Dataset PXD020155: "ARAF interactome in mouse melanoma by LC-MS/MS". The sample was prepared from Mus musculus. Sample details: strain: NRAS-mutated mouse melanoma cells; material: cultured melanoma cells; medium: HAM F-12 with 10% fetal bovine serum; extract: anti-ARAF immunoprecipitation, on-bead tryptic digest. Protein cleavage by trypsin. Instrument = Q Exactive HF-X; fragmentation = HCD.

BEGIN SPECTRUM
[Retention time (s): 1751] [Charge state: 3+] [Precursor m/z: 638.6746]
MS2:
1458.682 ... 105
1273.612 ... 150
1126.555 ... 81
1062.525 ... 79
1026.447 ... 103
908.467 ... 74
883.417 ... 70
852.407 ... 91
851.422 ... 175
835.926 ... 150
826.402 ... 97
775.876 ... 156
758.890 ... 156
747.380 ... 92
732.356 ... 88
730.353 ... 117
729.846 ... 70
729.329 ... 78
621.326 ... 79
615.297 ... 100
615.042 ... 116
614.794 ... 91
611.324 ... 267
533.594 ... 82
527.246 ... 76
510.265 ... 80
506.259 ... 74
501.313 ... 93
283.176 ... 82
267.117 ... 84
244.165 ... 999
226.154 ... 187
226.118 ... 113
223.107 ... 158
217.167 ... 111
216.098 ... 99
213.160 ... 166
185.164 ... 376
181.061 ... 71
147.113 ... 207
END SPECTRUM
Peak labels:
147.113  y1+
244.165  y2+
758.890  y13++
851.422  y15++
213.160  b2+
1126.555  b10+
835.926  b15++
226.154  y2-H2O+
185.164  a2+
226.118  internal-QP
729.329  internal-PHHELD
Sequence: VLGQPHHELDSKTIDPK
Certainty: 90%
Alternative assignments: none
Formula: C84H136N24O27 | Mass error: +0.7 ppm | Explained intensity: 48% | Bond coverage: 5 of 16 | Residues the ladder does not order: V1-L2, G3-Q4, P5-D10, S11-D15